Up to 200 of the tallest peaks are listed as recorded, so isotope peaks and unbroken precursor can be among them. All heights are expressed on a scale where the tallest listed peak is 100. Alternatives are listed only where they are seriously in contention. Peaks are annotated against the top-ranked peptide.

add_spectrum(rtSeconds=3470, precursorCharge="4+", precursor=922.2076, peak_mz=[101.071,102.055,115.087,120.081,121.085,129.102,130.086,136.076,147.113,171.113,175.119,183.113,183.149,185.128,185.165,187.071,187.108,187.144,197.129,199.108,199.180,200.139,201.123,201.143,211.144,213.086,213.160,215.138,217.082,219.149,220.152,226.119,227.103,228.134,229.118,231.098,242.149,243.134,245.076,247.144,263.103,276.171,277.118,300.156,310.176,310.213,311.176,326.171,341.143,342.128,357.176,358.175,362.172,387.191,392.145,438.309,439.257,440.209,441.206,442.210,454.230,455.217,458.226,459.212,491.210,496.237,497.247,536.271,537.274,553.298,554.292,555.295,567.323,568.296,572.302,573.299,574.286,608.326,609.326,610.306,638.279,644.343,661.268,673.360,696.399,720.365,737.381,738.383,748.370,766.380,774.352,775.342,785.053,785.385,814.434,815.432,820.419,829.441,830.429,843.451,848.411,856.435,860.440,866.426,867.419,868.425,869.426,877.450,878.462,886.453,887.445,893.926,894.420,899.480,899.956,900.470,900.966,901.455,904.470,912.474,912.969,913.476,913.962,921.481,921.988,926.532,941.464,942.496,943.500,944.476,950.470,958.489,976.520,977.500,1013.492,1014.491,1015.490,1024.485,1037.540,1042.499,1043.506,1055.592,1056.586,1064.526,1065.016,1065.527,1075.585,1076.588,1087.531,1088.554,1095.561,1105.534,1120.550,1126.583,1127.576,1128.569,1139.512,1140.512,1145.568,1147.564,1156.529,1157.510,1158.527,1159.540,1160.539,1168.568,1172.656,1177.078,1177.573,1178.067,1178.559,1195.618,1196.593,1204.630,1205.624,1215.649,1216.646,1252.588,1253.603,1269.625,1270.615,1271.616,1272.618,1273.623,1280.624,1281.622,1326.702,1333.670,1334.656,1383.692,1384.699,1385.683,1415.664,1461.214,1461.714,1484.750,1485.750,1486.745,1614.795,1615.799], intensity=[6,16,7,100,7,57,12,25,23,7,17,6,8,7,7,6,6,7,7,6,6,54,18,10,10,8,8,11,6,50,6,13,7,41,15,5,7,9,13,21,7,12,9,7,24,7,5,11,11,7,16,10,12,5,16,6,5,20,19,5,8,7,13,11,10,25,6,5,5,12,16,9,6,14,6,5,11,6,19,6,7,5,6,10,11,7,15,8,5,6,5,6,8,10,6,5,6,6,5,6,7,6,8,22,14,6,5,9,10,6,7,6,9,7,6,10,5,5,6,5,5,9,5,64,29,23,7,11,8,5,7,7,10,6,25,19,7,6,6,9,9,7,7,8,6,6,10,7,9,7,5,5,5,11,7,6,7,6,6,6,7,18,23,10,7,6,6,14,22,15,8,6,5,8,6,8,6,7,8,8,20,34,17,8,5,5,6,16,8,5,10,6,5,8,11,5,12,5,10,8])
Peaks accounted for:
101.071: imm(Q)
102.055: imm(E)
120.081: imm(F)
121.085: imm(F) isotope
129.102: y1-H2O
130.086: y1-NH3
136.076: imm(Y)
147.113: y1
219.149: a2
220.152: a2 isotope
247.144: b2
300.156: internal-LGE
310.176: y2
310.213: internal-PLV
311.176: y2 isotope
362.172: b3
392.145: internal-FDE
438.309: internal-KPLV
439.257: internal-PLVE
455.217: internal-VEEP
491.210: b4
496.237: y4
568.296: internal-PLVEE
609.326: y5
638.279: b5
720.365: y6-NH3
737.381: y6
738.383: a6
748.370: b6-H2O
766.380: b6
785.053: y19^3+
785.385: y19^3+ isotope
848.411: y7-H2O
866.426: y7
894.420: y14^2+
958.489: b8-H2O
976.520: b8
1013.492: y8
1014.491: y8 isotope
1015.490: y8 2nd isotope
1064.526: y17^2+
1075.585: b9
1076.588: b9 isotope
1126.583: y9
1168.568: y19-NH3^2+
1177.078: y19^2+
1177.573: y19^2+ isotope
1178.067: y19^2+ 2nd isotope
1178.559: y19^2+ 3rd isotope
1204.630: b10
1205.624: b10 isotope
1271.616: b21-H2O^2+
1280.624: b21^2+
1333.670: b11
1415.664: y11
Call: VFDEFKPLVEEPQNLIKQ(+0.98)N(+0.98)C(+57.02)ELFEQLGEYK, probability 0.25; else VFDEFKPLVEEPQN(+0.98)LIKQN(+0.98)C(+57.02)ELFEQLGEYK, probability 0.25; else VFDEFKPLVEEPQN(+0.98)LIKQ(+0.98)NC(+57.02)ELFEQLGEYK, probability 0.25; else VFDEFKPLVEEPQ(+0.98)NLIKQN(+0.98)C(+57.02)ELFEQLGEYK, probability 0.05
The peaks do not settle the modification site.
Source protein: Albumin (ALB, P02768); Species: Homo sapiens; Precursor neutral mass: 3684.801 Da

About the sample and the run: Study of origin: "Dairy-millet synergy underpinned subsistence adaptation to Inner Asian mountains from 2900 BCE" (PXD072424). Organism(s): Homo sapiens. Recorded for this sample: material: dental calculus; extract: EDTA demineralization, FASP tryptic digest. Proteins were cut into peptides with trypsin. Tandem mass spectra were obtained on Q Exactive HF.